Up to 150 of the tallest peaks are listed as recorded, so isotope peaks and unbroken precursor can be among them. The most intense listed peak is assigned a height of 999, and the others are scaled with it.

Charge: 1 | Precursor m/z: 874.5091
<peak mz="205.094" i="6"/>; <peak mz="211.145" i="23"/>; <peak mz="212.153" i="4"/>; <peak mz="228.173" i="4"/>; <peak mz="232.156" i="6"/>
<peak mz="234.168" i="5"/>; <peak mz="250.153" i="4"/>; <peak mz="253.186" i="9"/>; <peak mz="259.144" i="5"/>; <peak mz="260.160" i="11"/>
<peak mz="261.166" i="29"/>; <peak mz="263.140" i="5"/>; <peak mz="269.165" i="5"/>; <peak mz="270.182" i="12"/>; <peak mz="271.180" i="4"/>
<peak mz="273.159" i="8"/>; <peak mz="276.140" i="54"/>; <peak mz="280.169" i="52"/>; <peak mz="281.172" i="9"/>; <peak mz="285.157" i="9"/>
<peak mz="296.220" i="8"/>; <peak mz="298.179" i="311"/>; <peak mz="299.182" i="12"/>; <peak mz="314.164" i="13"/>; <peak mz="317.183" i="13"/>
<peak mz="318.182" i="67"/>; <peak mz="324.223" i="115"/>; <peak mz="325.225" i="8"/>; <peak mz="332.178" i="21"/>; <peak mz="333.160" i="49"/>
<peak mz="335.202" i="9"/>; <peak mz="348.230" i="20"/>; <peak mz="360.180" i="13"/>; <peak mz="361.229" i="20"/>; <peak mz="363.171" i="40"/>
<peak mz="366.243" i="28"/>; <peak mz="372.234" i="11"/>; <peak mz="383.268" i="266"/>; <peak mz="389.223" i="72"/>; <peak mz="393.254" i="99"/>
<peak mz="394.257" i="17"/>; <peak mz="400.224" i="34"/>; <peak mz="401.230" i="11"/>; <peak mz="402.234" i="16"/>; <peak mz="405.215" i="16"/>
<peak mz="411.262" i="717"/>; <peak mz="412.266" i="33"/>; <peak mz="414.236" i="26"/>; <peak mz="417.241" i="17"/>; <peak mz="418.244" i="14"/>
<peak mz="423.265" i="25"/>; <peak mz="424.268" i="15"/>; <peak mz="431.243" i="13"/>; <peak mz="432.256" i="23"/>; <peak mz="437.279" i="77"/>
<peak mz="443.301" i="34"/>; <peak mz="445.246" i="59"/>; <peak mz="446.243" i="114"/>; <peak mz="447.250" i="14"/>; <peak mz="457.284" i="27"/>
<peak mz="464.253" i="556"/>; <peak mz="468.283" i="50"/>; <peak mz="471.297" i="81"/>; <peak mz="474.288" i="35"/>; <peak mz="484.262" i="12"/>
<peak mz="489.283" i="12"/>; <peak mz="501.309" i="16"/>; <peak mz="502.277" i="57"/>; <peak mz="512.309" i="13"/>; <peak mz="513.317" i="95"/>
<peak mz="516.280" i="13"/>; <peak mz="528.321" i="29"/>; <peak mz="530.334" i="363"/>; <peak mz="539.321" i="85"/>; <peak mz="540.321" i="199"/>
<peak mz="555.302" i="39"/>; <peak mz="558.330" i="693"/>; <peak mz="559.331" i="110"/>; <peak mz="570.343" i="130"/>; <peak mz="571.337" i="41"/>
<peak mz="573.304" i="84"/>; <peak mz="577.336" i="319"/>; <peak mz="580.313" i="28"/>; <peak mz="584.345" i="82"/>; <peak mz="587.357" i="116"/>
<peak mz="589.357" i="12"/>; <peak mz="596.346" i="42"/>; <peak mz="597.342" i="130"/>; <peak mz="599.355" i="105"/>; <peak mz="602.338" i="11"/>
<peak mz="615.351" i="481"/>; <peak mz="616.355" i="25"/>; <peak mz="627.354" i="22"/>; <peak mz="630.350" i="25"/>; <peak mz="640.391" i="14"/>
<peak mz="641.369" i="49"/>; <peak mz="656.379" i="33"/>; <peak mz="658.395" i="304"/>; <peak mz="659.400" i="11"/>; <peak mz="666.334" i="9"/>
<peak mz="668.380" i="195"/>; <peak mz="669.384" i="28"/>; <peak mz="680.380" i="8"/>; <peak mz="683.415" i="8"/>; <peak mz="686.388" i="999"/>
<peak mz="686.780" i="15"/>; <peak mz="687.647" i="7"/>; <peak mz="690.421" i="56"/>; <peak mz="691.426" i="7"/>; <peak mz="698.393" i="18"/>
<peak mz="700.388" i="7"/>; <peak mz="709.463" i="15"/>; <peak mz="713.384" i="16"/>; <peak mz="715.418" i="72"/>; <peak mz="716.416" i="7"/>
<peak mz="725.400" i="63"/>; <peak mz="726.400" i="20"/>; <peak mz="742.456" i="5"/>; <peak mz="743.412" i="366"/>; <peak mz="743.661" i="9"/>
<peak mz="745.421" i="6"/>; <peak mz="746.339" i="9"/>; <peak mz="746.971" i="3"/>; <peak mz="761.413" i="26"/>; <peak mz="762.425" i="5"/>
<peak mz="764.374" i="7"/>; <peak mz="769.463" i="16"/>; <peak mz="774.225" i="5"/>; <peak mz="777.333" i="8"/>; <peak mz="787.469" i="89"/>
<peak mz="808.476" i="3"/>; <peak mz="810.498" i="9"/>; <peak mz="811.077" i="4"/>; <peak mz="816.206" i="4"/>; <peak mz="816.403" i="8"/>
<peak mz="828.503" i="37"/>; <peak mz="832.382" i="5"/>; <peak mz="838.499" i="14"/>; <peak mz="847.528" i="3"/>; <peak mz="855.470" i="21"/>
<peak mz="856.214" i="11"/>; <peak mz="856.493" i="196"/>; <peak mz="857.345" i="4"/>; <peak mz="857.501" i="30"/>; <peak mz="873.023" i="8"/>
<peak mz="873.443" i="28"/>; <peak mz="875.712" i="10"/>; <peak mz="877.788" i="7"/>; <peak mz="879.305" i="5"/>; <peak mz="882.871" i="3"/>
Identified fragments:
y3: 260.160
y4: 317.183
y5: 464.253
y6: 577.336
y7: 690.421
y8: 787.469
b3: 298.179
b4: 411.262
b5: 558.330
b6: 615.351
b7: 686.388
b8: 743.412
b4-H2O: 393.254
b5-H2O: 540.321
b6-H2O: 597.342
b7-H2O: 668.380
b8-H2O: 725.400
a3: 270.182
a4: 383.268
a5: 530.334
a6: 587.357
a7: 658.395
a8: 715.418
prec-H2O: 856.493
internal FG: 205.094
internal PL: 211.145
internal FGA: 276.140
internal LFG: 318.182
internal FGAG: 333.160
internal LFGA: 389.223
internal PLLF: 471.297
internal PLLFG: 528.321
internal PLLFGA: 599.355
b3 iso1: 299.182
b4-H2O iso1: 394.257
b4 iso1: 412.266
b5 iso1: 559.331
b6 iso1: 616.355
a7 iso1: 659.400
b7-H2O iso1: 669.384
y7 iso1: 691.426
a8 iso1: 716.416
b8-H2O iso1: 726.400
prec-H2O iso1: 857.501
Ranking:
#1 SPLLFGAGL: 0.99
Modifications: none | Monoisotopic mass: 873.4960 Da | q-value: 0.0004 | Protein match: Transmembrane emp24 domain-containing protein 6 (TMED6, Q8WW62) | Protein positions: 2-10 | Residues whose order the peaks leave open: none

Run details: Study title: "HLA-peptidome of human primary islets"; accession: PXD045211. Derived from Homo sapiens. Experimental condition: material: pancreatic islets; clinical group: non-diabetic donor; treatment: none (untreated); extract: HLA class I-bound peptides (W6/32 immunoprecipitation). The analysis was done without digesting the sample with a protease. The instrument in this experiment was timsTOF SCP.